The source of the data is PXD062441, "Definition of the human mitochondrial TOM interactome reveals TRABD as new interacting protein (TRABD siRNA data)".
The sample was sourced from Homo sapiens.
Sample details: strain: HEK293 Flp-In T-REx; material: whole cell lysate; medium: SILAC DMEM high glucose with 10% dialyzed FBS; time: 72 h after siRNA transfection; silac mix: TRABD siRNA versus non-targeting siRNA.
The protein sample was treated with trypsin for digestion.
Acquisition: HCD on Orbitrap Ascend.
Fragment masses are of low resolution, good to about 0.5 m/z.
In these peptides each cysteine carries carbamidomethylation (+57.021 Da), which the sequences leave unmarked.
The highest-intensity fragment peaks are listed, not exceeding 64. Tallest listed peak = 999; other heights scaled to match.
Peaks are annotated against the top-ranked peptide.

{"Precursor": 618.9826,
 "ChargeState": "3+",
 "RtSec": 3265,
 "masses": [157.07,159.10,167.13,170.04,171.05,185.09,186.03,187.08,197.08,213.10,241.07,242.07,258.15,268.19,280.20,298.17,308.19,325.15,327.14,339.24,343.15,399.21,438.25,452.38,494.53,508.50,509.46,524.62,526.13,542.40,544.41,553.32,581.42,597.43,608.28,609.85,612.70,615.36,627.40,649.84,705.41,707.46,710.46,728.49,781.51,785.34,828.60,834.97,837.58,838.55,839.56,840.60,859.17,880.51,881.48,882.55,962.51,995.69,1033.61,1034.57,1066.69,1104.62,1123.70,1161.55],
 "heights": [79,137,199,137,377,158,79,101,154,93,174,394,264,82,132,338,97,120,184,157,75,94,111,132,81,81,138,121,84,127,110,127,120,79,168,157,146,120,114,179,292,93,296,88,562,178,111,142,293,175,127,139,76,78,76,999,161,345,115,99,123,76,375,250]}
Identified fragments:
- y1, 185.09
- y2, 298.17
- y4, 542.40
- y5, 705.41
- y8, 962.51
- y10, 1104.62
- y11, 1161.55
- y11++, 581.42
- y12++, 649.84
- y15++, 785.34
- y16++, 834.97
- b3, 343.15
- b11++, 526.13
- y1-H2O, 167.13
- y2-H2O, 280.20
- b2-H2O, 268.19
- b3-H2O, 325.15
- b9-H2O++, 438.25
- a2, 258.15
- imm(W), 159.10
Shortlist:
1. WVGTIHGAAGTVYEDLR(+10) (very strong, 99%)
PTMs: a heavy SILAC label on R17; Molecular formula: C77[13C]6H125N19[15N]4O25; Theoretical neutral mass: 1853.9300 Da; Error: -2.2 ppm; Matched intensity: 29%; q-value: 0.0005; From protein: Ubiquitin-conjugating enzyme E2 C (UBE2C, O00762); Protein's organism: Homo sapiens; Stretches of unproven order: T4-I5, G10-T11, E14-D15